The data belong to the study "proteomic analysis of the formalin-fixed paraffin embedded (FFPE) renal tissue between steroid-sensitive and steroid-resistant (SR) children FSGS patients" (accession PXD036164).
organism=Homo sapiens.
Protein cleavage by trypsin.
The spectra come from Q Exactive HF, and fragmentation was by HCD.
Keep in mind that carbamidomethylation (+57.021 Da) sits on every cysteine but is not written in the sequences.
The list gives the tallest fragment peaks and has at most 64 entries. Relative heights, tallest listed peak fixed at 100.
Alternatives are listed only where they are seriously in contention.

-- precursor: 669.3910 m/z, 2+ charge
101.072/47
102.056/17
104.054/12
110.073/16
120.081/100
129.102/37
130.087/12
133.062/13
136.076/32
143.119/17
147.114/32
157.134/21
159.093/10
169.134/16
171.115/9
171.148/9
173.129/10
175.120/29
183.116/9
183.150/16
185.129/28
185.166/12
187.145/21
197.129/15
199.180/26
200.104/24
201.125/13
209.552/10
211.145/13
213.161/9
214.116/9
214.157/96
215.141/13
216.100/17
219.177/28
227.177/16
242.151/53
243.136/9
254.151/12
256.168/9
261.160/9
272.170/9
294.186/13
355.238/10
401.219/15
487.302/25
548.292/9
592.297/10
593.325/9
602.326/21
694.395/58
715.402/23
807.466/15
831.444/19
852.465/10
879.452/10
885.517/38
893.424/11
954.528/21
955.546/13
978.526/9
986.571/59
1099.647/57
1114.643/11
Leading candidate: LAAQFIPK[+27.9949]FFK (prob. 90%)
Elemental formula: C68H100N14O14
Precursor mass error: +9.8 ppm
Matched intensity: 30%
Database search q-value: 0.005
Source protein: Apoptosis inhibitor 5 (API5, Q9BZZ5)
Protein positions: 44-54
Species: Homo sapiens
Residues the ladder does not order: L1-A2, P7-F9
Matched peaks:
* 147.11 = y1+
* 294.19 = y2+
* 694.40 = y5+
* 807.47 = y6+
* 954.53 = y7+
* 185.13 = b2+
* 256.17 = b3+
* 129.10 = y1-H2O+
* 130.09 = y1-NH3+
* 157.13 = a2+
* 401.22 = int. PK[+27.9949]F
* 548.29 = int. PK[+27.9949]FF
* 101.07 = imm. Q
* 120.08 = imm. F